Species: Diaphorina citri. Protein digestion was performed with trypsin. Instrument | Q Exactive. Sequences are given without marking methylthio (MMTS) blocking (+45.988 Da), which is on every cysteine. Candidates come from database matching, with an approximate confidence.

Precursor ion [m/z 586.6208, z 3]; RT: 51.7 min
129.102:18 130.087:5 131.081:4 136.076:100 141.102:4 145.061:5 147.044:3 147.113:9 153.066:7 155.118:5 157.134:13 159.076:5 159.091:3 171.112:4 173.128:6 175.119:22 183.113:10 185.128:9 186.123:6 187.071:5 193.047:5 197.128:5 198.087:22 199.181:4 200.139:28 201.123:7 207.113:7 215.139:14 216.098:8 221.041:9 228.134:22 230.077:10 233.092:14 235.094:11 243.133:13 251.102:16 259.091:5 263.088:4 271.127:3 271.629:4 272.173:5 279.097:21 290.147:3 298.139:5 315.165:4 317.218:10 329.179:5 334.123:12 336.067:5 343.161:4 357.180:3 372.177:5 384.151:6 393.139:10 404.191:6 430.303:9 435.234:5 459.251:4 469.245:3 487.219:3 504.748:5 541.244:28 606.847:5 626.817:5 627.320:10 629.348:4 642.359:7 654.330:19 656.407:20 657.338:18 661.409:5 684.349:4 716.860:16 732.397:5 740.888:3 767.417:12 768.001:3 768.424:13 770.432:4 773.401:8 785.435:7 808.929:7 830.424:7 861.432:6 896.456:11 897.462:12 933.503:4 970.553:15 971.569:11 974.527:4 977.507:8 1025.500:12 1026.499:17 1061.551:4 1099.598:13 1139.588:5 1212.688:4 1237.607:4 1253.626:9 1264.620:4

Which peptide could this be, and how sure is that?
YDNINLEEIIHNDR (confidence 99%)

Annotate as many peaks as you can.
[(175.119, "y1"), (290.147, "y2"), (404.191, "y3"), (541.244, "y4"), (271.127, "y4^2"), (654.330, "y5"), (767.417, "y6"), (896.456, "y7"), (1025.500, "y8"), (626.817, "y10^2"), (279.097, "b2"), (393.139, "b3"), (251.102, "a2"), (343.161, "int(DNI)"), (372.177, "int(LEE)"), (136.076, "imm(Y)"), (897.462, "y7+i")]